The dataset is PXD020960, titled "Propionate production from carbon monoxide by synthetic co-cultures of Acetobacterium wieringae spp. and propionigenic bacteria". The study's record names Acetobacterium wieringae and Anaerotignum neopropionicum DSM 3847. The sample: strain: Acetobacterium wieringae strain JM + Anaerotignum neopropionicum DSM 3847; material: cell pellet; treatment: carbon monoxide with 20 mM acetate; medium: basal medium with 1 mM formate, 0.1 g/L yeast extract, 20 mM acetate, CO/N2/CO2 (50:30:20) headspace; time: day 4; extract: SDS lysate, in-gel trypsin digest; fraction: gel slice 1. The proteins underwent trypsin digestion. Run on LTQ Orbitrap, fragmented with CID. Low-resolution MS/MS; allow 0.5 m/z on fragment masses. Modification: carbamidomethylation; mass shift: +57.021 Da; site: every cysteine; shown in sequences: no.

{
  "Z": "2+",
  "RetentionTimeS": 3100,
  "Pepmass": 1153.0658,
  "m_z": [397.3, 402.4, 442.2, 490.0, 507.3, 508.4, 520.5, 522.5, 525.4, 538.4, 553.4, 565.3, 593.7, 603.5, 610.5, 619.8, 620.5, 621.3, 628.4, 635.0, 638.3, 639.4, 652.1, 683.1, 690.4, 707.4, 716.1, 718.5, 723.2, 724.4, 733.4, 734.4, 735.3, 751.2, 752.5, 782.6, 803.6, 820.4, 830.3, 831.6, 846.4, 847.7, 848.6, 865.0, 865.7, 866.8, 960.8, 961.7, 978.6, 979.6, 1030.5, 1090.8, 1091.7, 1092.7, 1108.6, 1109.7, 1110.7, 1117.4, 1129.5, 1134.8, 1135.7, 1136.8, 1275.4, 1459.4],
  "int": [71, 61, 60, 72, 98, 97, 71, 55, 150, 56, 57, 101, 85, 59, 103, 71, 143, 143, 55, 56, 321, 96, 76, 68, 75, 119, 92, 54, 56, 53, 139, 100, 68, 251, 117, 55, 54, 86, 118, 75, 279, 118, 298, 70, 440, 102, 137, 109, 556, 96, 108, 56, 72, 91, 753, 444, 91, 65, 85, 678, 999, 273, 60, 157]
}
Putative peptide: EMAEFGPDWIVAIGGGSALDAAK
P(correct): 0.60
Precursor neutral mass: 2304.117 Da
Interpreted peaks: 565.3 [y13(2+)], 846.4 [y10], 978.6 [y20-18(2+)], 1030.5 [y12], 1129.5 [y13], 1275.4 [b11], 1459.4 [b13]